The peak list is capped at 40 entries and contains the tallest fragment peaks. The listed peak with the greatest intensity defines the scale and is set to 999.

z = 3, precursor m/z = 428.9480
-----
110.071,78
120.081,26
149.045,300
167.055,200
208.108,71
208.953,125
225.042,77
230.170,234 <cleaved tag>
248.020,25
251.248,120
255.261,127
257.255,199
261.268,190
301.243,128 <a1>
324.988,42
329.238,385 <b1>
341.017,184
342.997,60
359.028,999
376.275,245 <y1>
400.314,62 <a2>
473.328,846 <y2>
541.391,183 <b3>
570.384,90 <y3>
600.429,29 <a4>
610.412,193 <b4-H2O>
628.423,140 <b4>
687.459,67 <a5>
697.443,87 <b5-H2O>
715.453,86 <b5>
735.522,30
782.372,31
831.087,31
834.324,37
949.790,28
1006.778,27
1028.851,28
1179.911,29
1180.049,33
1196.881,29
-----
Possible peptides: {"[TMT6plex]-VVLSSPPK[TMT6plex]": "almost certain"}
Modifications: a TMT 6/10/11-plex tag on the N-terminus and a TMT 6/10/11-plex tag on K8 | Molecular formula: C54[13C]8H107N11[15N]2O15 | Theoretical neutral mass: 1283.8219 Da | Precursor mass error: +0.2 ppm | Intensity explained: 47% | Bond coverage: 6 of 7 | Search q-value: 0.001 | Precursor neutral mass: 1283.822 Da

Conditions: Sample from Mytilus galloprovincialis. Recorded for this sample: run type: fraction series; material: gills; mixed conditions: control, solvent control (acetone) and TDCPP 10 µg/L at 7 and 28 days; extract: high pH reversed-phase peptide fraction; fraction: fraction 7. The enzyme used for digestion was trypsin. What were the spectra measured on? LTQ Orbitrap Elite.